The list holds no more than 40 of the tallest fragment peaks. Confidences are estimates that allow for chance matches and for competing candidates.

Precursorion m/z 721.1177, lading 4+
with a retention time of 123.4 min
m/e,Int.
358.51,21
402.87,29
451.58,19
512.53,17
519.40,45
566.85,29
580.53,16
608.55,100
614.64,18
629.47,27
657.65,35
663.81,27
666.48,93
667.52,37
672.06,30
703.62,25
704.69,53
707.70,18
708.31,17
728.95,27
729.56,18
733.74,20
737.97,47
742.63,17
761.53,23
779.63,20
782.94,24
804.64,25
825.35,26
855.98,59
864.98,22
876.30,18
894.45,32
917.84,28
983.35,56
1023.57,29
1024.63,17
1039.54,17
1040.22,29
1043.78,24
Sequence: [TMTpro]-NVNTALNTTQIPSSIEDIFNDDR [probable, 90%]
Mods: a TMTpro tag on the N-terminus
Calculated mass: 2880.4426 Da
Share of listed intensity explained: 42%
Cleavages seen: 9 of 22
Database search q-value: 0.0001
Protein: NEDD8-activating enzyme E1 regulatory subunit (Nae1, Q8VBW6)
Residues: 271-293
Annotation:
- y4, 519.40
- y5, 666.48
- y6, 779.63
- y7, 894.45
- y8, 1023.57
- y8²⁺, 512.53
- y12²⁺, 704.69
- y14²⁺, 825.35
- y17²⁺, 983.35
- y18²⁺, 1039.54
- b5, 804.64
- b11²⁺, 737.97
- y5 isotope, 667.52
- y8 isotope, 1024.63

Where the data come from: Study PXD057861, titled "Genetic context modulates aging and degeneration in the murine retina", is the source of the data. Material from Mus musculus was analysed. Proteins were subjected to digestion with trypsin. Run on Orbitrap Eclipse, fragmented with CID. Fragments were measured at unit resolution, so match them within 0.5 m/z.